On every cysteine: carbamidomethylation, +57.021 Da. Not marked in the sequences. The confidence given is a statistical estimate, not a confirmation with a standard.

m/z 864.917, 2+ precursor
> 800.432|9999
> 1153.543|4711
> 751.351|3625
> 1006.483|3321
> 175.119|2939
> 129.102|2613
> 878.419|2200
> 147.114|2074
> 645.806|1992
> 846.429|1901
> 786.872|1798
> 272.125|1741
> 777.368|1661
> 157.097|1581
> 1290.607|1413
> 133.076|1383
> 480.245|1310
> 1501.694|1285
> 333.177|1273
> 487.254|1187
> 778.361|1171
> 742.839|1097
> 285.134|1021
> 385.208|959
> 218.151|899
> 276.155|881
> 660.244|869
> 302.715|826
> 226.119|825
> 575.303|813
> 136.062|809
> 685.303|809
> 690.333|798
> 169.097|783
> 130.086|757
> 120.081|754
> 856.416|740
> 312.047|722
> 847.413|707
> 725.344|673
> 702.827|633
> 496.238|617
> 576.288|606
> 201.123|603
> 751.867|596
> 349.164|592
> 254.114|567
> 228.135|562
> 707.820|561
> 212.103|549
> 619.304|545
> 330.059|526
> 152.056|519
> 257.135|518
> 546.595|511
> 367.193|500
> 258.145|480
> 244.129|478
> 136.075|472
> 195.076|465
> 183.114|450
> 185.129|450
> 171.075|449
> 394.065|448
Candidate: GVAPNHFQTSAGNCLR (confidence 99%)
Matched intensity: 49% | Bonds covered: 11 of 15 | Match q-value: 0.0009 | Observed mass: 1727.819 Da
Explained peaks:
> 800.432|9999 "?"
> 1153.543|4711 "y10"
> 751.351|3625 "y13^2"
> 1006.483|3321 "y9"
> 175.119|2939 "y1"
> 129.102|2613 "a2"
> 878.419|2200 "y8"
> 147.114|2074 "?"
> 645.806|1992 "y11^2"
> 846.429|1901 "?"
> 786.872|1798 "y14^2"
> 272.125|1741 "?"
> 777.368|1661 "y7"
> 157.097|1581 "b2"
> 1290.607|1413 "y11"
> 133.076|1383 "?"
> 480.245|1310 "?"
> 1501.694|1285 "y13"
> 333.177|1273 "?"
> 487.254|1187 "?"
> 778.361|1171 "y14-17^2"
> 742.839|1097 "y13-17^2"
> 285.134|1021 "int HF"
> 385.208|959 "?"
> 218.151|899 "?"
> 276.155|881 "?"
> 660.244|869 "?"
> 302.715|826 "?"
> 226.119|825 "?"
> 575.303|813 "?"
> 136.062|809 "?"
> 685.303|809 "?"
> 690.333|798 "y6"
> 169.097|783 "int AP"
> 130.086|757 "?"
> 120.081|754 "imm F"
> 856.416|740 "p-17^2"
> 312.047|722 "?"
> 847.413|707 "?"
> 725.344|673 "?"
> 702.827|633 "y12^2"
> 496.238|617 "?"
> 576.288|606 "b6"
> 201.123|603 "?"
> 751.867|596 "?"
> 349.164|592 "int PNH"
> 254.114|567 "?"
> 228.135|562 "b3"
> 707.820|561 "?"
> 212.103|549 "int PN"
> 619.304|545 "y5"
> 330.059|526 "?"
> 152.056|519 "?"
> 257.135|518 "?"
> 546.595|511 "?"
> 367.193|500 "?"
> 258.145|480 "?"
> 244.129|478 "?"
> 136.075|472 "?"
> 195.076|465 "?"
> 183.114|450 "?"
> 185.129|450 "?"
> 171.075|449 "?"
> 394.065|448 "?"

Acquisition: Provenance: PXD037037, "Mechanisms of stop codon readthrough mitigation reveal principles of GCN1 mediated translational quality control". Species listed for the study: Caenorhabditis elegans and Homo sapiens. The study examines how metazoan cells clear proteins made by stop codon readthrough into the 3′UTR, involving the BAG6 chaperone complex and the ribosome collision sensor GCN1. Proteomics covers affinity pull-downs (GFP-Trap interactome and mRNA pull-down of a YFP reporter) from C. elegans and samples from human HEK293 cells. Digested with trypsin. Instrument and fragmentation method: Q Exactive HF, HCD.